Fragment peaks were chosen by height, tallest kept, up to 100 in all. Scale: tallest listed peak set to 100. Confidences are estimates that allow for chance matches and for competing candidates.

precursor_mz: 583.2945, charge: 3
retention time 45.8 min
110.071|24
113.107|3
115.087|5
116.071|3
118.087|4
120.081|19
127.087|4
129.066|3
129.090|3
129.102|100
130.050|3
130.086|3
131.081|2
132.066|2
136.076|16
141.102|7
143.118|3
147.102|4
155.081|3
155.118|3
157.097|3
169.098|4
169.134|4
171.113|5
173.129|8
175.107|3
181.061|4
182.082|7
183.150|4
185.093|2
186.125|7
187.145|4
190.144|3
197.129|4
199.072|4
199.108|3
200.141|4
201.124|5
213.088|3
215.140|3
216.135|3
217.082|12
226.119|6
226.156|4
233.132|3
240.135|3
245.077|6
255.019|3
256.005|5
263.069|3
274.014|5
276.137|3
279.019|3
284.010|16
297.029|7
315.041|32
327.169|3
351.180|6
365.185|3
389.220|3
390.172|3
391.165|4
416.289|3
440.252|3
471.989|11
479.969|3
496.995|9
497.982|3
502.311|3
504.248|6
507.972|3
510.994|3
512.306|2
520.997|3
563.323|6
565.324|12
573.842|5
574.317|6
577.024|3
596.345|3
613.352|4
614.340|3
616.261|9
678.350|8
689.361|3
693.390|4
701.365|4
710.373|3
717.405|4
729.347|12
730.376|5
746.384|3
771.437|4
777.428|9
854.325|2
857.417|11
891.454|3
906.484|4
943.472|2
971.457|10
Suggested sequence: DETRNLQNVDM[Oxidation]KIGV - 99%
PTMs: oxidation on M11; Molecular formula: C71H122N22O27S; Calculated monoisotopic mass: 1746.8570 Da; Cleavages seen: 10 of 14; Protein: CD44 antigen (CD44, P16070); Residues: 728-742; Order not shown by the fragments: D1-E2, T3-N5, K12-I13
Explained peaks:
217.08 a2
729.35 b6
857.42 b7
971.46 b8
616.26 b5
777.43 y7
678.35 y6
245.08 b2
563.32 y5
118.09 y1
175.11 y2
416.29 y4
389.22 y7(2+)
157.10 y2-H2O
365.19 b6(2+)
891.45 y8

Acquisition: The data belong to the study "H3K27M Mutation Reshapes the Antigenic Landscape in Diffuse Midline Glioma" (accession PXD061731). Taxon: Homo sapiens. Conditions of this sample: strain: BT245; material: cells; genotype: H3K27M knockout (mutant H3F3A allele disrupted); health: diffuse midline glioma, H3K27-altered; treatment: untreated; medium: tumour stem medium; extract: HLA class I immunoprecipitation (W6/32). Peptides analyzed as is, no protease digest. Acquired on Orbitrap Exploris 480 with HCD.